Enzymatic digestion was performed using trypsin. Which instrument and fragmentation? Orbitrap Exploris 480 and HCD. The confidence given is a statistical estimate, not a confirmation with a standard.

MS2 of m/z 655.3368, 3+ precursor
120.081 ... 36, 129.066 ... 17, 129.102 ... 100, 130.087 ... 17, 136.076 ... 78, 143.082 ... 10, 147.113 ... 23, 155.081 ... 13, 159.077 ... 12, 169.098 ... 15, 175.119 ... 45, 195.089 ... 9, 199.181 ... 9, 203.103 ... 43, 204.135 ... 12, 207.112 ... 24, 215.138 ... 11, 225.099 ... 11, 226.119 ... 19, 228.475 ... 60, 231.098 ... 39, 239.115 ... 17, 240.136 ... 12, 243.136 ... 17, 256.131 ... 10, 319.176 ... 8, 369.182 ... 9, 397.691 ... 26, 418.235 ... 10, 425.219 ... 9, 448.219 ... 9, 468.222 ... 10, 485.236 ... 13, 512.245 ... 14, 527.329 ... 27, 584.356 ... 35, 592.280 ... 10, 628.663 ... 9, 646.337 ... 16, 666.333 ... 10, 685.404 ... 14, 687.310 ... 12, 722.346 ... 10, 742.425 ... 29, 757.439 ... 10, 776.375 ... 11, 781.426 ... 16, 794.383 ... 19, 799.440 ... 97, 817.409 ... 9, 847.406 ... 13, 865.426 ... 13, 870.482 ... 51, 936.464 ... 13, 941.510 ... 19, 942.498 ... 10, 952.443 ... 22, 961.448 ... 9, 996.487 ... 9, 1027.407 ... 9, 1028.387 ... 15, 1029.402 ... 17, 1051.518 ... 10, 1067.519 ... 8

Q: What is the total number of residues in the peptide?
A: 25 amino acid residues.

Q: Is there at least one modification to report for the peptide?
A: No modification to report.

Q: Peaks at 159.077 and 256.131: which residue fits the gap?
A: The interval measures 97.054 and matches proline (P), residue mass 97.053.

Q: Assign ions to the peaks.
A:
799.44	y9
870.48	y10
175.12	y1
584.36	y6
742.43	y8
527.33	y5
952.44	b13
941.51	y11
226.12	internal-PAG
781.43	y9-H2O
685.40	y7
485.24	b6
159.08	b2
256.13	b3

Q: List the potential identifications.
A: ASPAGTAGGPGAGAAAGGTGPLAAR (0.99)

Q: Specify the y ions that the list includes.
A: y1, y5, y6, y7, y8, y9, y10 and y11.

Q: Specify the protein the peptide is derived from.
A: Transcription initiation factor TFIID subunit 10 (TAF10, Q12962), residues 43 to 67.